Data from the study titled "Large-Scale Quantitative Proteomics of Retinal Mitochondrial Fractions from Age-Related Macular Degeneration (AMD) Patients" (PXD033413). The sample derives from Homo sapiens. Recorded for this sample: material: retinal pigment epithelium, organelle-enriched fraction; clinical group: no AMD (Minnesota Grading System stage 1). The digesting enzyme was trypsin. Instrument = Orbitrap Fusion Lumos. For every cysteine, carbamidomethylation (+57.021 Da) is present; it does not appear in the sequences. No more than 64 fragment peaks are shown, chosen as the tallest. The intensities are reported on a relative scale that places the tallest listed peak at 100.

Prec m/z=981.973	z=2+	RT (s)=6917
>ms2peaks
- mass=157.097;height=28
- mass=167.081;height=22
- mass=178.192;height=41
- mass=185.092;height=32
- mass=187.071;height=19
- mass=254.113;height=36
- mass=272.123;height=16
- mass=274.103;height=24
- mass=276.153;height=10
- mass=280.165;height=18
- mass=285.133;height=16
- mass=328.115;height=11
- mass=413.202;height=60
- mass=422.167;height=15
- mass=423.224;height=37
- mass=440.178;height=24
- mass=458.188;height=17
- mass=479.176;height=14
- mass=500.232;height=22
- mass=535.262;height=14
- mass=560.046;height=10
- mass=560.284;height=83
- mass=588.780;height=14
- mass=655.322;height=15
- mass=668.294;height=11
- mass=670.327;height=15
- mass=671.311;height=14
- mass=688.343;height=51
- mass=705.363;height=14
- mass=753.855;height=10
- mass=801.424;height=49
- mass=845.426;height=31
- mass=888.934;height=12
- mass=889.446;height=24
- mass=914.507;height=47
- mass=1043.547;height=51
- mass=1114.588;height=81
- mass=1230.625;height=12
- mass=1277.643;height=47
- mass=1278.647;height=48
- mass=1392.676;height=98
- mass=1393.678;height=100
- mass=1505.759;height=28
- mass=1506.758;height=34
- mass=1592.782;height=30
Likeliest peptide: ADSPSIDYAELLQHFEK (confident, 99%)
Chemical formula: C88H131N21O30; Protein match: Protein VAC14 homolog (VAC14, Q08AM6); Position in protein: 741-757; Observed mass: 1961.931 Da; Order taken from the database: A1-D2, E16-K17
Fragment matches:
* 1393.678 = y11 iso1
* 1392.676 = y11
* 560.284 = y4
* 1114.588 = y9
* 413.202 = internal PSID
* 688.343 = y5
* 1043.547 = y8
* 801.424 = y6
* 1278.647 = y10 iso1
* 1277.643 = y10
* 914.507 = y7
* 423.224 = y3
* 254.113 = internal SPS-H2O
* 1506.758 = y12 iso1
* 185.092 = internal SP
* 845.426 = y14^2
* 1592.782 = y13
* 1505.759 = y12
* 157.097 = internal SP-CO
* 440.178 = b5-H2O
* 274.103 = b3
* 167.081 = internal SP-H2O
* 187.071 = b2
* 458.188 = b5
* 272.123 = internal SPS
* 285.133 = internal HF
* 670.327 = y5-H2O
* 671.311 = y5-NH3
* 479.176 = internal DYAE
* 888.934 = y15^2
* 668.294 = b7-H2O
* 276.153 = y2